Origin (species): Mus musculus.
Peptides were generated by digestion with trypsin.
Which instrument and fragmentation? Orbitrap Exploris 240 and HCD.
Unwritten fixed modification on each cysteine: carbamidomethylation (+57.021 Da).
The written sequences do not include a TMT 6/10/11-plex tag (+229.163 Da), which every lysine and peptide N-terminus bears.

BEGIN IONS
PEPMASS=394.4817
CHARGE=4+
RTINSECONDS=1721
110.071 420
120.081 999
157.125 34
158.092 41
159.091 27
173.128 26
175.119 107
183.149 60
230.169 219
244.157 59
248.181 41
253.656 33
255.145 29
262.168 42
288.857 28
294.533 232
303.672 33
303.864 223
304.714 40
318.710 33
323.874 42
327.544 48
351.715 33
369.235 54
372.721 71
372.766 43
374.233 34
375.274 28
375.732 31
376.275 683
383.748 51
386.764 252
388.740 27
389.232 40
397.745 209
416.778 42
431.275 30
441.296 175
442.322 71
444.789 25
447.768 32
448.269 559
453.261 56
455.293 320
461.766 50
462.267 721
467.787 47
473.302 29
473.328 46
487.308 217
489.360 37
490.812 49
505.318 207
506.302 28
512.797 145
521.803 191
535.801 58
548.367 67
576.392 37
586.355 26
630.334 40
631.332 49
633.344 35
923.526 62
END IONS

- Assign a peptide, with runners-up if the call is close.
  RHLTGEFEK (prob. 0.99)

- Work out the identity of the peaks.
  F immonium at 120.081, b6++ at 462.267, y1 at 376.275, H immonium at 110.071, intact tag at 230.169, y2-H2O at 487.308, b5++ at 397.745, y2 at 505.318, b6 at 923.526, y2-H2O++ at 244.157, b7++ at 535.801, b6-H2O++ at 453.261, b4++ at 369.235, b2++ at 262.168, b5-NH3++ at 389.232, b2-NH3++ at 253.656, b3++ at 318.710, b2-NH3 at 506.302, b5-H2O++ at 388.740

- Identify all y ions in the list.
  y1 and y2.

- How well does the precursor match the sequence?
  By calculation the m/z is 394.4818, which means an error of -0.3 ppm.

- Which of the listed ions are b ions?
  b2, b3, b4, b5, b6 and b7.

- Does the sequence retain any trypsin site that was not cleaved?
  Yes, 1; the enzyme did not cut after R1.